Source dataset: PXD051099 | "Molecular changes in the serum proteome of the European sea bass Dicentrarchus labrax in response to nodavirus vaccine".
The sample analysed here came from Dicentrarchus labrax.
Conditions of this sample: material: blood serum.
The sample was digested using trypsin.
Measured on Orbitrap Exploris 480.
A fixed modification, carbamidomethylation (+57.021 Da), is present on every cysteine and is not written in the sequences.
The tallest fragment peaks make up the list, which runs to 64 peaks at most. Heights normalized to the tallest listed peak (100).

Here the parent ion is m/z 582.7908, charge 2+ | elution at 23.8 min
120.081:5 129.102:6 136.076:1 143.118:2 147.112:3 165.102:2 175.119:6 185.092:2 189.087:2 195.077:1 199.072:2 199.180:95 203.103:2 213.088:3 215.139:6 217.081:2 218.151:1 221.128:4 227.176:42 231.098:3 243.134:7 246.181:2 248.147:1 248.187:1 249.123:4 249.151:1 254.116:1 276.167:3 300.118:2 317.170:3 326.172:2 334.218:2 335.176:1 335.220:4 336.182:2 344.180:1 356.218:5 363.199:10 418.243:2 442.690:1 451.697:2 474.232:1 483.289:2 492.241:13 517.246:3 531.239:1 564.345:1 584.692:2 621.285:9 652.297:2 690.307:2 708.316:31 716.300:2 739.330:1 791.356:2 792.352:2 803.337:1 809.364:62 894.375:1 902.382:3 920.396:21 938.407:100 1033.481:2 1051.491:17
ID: LLETSEESTR - near certain, 99%
Chemical formula: C47H81N13O21
Monoisotopic mass: 1163.5670 Da
Mass error: +0.0 ppm
Bond coverage: 9 of 9
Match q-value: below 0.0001
From protein: Serpin peptidase inhibitor, clade G (C1 inhibitor), member 1 (serping1, A0A8C4IUI1)
Protein positions: 350-359
Stretches of unproven order: none
Peak annotations:
ion	m/z
y_1	175.119
y_2	276.167
y_3	363.199
y_4	492.241
y_5	621.285
y_6	708.316
y_7	809.364
y_8	938.407
y_9	1051.491
b_2	227.176
b_3	356.218
y_4-H2O	474.232
y_6-H2O	690.307
y_7-H2O	791.356
y_8-H2O	920.396
y_9-H2O	1033.481
y_9-H2O++	517.246
a_2	199.180
internal TS	189.087
internal SE-H2O	199.072
internal ET-CO	203.103
internal ET-H2O	213.088
internal LE-CO	215.139
internal SE	217.081
internal ET	231.098
internal LE	243.134
internal LET-H2O	326.172
internal LET	344.180
y_7-H2O iso1	792.352